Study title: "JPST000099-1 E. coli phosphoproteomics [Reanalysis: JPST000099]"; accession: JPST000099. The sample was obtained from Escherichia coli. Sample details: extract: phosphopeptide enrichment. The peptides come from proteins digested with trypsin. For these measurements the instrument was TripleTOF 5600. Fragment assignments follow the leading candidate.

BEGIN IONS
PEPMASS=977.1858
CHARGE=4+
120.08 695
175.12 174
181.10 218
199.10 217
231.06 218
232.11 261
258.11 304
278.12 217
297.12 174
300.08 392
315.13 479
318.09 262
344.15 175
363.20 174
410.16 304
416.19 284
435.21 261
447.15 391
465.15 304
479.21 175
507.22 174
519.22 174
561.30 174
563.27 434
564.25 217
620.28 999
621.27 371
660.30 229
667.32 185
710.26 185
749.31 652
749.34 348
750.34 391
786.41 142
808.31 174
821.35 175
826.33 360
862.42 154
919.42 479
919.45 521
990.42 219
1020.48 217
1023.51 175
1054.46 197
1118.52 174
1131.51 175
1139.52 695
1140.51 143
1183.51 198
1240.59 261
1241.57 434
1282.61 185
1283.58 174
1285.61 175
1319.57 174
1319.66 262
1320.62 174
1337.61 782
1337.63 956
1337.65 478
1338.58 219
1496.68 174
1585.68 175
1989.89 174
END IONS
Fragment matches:
175.12,y(1)
435.21,y(3)
563.27,y(5)
620.28,y(6)
749.34,y(7)
862.42,y(8)
919.42,y(9)
1139.52,y(11)
1337.61,y(13)
231.06,b(2)
318.09,b(3)
826.33,b(7)
1054.46,b(17)(2+)
660.30,y(13)-H2O(2+)
300.08,b(3)-H2O
447.15,b(4)-H2O
808.31,b(7)-H2O
315.13,int(QEG)
479.21,int(DVYT)
Sequence: DDSFFDVYTEC[Carbamidomethyl]RTLC[Carbamidomethyl]VVQEGFPTYGGLEGGAMER, 0.90
PTMs: carbamidomethylation on C11 and carbamidomethylation on C15; Formula: C169H249N43O58S3; Monoisotopic mass: 3904.7019 Da; Precursor error: +3.1 ppm; Explained intensity: 37%; Protein match: Tryptophanase (tnaA, Q8XB34); Position in protein: 284-317; Precursor neutral mass: 3904.714 Da